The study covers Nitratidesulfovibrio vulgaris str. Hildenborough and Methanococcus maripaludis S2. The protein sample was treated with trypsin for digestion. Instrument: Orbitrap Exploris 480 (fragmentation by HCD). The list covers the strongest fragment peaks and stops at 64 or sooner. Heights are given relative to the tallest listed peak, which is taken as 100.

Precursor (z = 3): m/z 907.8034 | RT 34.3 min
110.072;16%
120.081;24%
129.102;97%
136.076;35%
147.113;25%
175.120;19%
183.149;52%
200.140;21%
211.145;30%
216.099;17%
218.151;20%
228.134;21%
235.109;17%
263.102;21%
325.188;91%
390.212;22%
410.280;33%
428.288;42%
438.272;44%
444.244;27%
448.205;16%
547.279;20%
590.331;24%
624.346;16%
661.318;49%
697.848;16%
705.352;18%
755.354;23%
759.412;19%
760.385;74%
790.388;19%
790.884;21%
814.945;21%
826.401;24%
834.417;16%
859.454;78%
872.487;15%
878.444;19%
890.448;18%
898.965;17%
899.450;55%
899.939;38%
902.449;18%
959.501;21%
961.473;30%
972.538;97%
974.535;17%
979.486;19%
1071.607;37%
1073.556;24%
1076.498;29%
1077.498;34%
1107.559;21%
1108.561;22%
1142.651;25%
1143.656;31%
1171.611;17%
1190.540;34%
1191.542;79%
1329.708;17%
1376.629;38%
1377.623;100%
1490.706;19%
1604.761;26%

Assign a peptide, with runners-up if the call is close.
DFIKNM(ox)ITGASQADAAVLVVNVDDAK, 99%

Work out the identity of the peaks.
y(1) = 147.11, y(2) = 218.15, y(4) = 448.21, y(5) = 547.28, y(6) = 661.32, y(7) = 760.39, y(8) = 859.45, y(9) = 972.54, y(10) = 1071.61, y(11) = 1142.65, b(2) = 263.10, b(7) = 878.44, b(8) = 979.49, b(10) = 1107.56, b(15) 2+ = 790.39, y(1)-H2O = 129.10, y(2)-H2O = 200.14, b(8)-H2O = 961.47, b(14)-H2O = 1490.71, a(2) = 235.11, internal-GAS = 216.10, Imm-F = 120.08, b(15) 2+ iso1 = 790.88, b(10) iso1 = 1108.56, y(11) iso1 = 1143.66
Probable co-eluting peptide: NKNPGIYALSEEVSFNSETDVPAIK (3+), giving y(4) = 428.29, b(6) = 624.35, y(9) = 959.50, y(10) = 1073.56